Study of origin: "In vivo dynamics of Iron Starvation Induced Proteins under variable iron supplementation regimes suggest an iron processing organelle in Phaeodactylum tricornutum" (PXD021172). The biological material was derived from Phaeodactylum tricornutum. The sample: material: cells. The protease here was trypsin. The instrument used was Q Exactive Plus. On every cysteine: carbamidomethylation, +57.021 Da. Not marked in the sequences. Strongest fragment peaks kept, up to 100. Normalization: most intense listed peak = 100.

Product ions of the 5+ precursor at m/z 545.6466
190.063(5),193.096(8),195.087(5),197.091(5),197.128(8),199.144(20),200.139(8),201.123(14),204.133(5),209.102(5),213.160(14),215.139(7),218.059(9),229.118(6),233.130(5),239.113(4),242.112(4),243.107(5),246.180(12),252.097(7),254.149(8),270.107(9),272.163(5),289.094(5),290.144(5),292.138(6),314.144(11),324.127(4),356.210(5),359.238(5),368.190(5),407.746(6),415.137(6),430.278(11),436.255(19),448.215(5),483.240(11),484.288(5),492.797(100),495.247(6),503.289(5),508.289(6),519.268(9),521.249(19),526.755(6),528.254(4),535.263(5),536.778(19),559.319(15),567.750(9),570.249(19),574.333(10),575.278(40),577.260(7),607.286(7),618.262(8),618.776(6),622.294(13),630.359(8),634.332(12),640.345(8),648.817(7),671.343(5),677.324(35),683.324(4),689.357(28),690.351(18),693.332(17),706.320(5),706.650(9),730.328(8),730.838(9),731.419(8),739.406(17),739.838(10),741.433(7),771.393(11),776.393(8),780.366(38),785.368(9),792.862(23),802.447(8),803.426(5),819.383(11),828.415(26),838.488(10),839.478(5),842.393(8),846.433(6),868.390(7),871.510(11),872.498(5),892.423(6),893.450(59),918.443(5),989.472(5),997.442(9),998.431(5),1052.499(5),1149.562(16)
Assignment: IVCGCQDAHVGACFPSHGHLSVCR
Probability correct: 90%
Calculated mass: 2723.1937 Da; Error: +1.1 ppm; Explained intensity: 18%; Cleavages seen: 11 of 23; Precursor neutral mass: 2723.197 Da; Residues the ladder does not order: I1-V2, C3-H9, G11-C13, S21-R24
Peaks accounted for:
mz,ion
209.102,y3-NH3 2+
213.160,b2
483.240,y8 2+
521.249,y4
526.755,y9 2+
575.278,y10 2+
634.332,y5
648.817,y11 2+
771.393,y6
792.862,y14 2+
828.415,y7
842.393,y15 2+
1052.499,y9
1149.562,y10
Likely co-fragmented peptide: VVLSASVCTR (2+), giving b2 199.144, y4 535.263, y5 622.294, y6 693.332, y7 780.366, y8 893.450